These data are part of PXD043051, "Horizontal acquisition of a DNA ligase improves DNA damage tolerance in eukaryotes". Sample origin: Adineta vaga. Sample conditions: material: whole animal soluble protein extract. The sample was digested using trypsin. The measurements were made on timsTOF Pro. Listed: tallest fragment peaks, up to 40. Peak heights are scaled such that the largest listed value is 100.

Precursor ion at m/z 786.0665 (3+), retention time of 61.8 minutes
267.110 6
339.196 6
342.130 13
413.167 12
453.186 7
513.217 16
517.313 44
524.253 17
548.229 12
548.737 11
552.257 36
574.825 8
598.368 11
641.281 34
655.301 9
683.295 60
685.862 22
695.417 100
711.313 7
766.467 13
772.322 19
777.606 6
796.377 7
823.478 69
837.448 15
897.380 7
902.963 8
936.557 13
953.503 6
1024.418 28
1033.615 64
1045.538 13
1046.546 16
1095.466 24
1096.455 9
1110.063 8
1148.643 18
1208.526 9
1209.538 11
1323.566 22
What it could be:
#1 HEWVMPDEALDPIGAPPR(+14.02)PSK [likely, 80%]
Neutral mass: 2355.178 Da
Peak identities: 267.110 is b2+, 342.130 is internal PDE, 413.167 is internal PDEA, 453.186 is b3+, 517.313 is y10++, 548.229 is b9++, 552.257 is b4+, 574.825 is y11++, 598.368 is y5+, 641.281 is internal PDEALD, 655.301 is a5+, 683.295 is b5+, 695.417 is y6+, 766.467 is y7+, 823.478 is y8+, 837.448 is y16++, 902.963 is y17++, 936.557 is y9+, 1024.418 is b8+, 1033.615 is y10+, 1045.538 is y19++, 1095.466 is b9+, 1110.063 is y20++, 1148.643 is y11+, 1208.526 is b10+, 1209.538 is b10+ isotope, 1323.566 is b11+